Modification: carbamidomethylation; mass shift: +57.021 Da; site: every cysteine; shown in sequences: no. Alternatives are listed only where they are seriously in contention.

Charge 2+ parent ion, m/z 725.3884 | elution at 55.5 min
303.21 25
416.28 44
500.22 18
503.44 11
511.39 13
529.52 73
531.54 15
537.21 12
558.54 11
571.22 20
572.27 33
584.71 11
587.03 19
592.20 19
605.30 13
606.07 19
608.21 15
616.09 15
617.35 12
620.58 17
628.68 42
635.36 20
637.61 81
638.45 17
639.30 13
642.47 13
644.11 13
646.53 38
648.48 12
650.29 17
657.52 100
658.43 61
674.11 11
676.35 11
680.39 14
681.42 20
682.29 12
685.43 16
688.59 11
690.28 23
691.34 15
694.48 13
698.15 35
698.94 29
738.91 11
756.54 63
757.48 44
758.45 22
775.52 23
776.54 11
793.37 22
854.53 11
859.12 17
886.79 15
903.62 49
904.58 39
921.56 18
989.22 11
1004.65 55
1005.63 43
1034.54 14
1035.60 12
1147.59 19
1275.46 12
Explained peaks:
- y2, 303.21
- y3, 416.28
- y4, 529.52
- y5, 657.52
- y6, 756.54
- y7, 903.62
- y8, 1004.65
- y11++, 646.53
- b7, 694.48
- b8, 793.37
- b9, 921.56
- b10, 1034.54
- b11, 1147.59
- y4-H2O, 511.39
- b7-H2O, 676.35
- b8-H2O, 775.52
- b8-H2O isotope, 776.54
- y8 isotope, 1005.63
Leading candidate: ASTGETFVQLLQR (firm, 99%)
Mods: none | Molecular formula: C63H104N18O21 | Cleavages seen: 8 of 12 | Species: Trypanosoma cruzi | Stretches of unproven order: A1-S2, T3-E5, Q12-R13

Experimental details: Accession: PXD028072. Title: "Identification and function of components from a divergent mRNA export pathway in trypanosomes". Sample origin: Trypanosoma cruzi Dm28c. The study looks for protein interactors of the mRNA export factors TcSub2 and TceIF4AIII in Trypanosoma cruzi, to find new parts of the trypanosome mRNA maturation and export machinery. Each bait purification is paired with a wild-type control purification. Sample conditions: strain: Dm28c; genotype: wild type. Proteins were proteolysed with trypsin. Spectrometer: LTQ Orbitrap XL ETD. Fragment masses are of low resolution, good to about 0.5 m/z.